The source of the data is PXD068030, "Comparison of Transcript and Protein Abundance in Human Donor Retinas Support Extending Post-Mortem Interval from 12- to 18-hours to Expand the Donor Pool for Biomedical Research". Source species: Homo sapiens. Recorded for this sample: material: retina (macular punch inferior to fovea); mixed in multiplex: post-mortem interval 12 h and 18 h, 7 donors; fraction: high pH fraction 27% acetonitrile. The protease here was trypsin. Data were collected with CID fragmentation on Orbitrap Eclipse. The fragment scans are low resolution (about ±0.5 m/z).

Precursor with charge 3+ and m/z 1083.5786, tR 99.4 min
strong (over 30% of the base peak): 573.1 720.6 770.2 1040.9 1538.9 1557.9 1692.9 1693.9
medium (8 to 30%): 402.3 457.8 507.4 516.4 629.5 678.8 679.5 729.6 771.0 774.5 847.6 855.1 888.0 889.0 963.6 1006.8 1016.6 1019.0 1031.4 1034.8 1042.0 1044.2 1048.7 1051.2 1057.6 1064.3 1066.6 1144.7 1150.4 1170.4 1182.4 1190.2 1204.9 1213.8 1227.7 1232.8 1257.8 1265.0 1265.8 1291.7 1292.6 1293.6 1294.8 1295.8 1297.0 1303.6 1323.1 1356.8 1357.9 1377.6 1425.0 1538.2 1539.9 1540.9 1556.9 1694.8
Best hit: [+304.2071]-GPEDQTVLLVTVPDFSATQTAC[+57.0215]LVNLR
P(correct): 90%
Also possible: nothing close
Molecular formula: C136[13C]7H235N35[15N]2O46S
Precursor error: +1.7 ppm
Share of listed intensity explained: 26%
Bond coverage: 8 of 26
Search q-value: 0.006
From protein: DNA polymerase delta subunit 2 (POLD2, P49005)
Position in protein: 417-443
Species: Homo sapiens
Neutral mass: 3247.714 Da
Residues whose order the peaks leave open: G1-V7, T11-V12, P13-A21, C22-V24, N25-L26
Annotation: y3 402.3; b8 2+ 573.1; y6 774.5; b7 1031.4; y19-H2O 2+ 1044.2; y9-NH3 1057.6; b8 1144.7; b9 1257.8; b10 1356.8; b10 13C 1357.9; b26 2+ 1538.2; b12-H2O 1538.9; b12-H2O 13C 1539.9; b12 1556.9; b12 13C 1557.9; y15 1692.9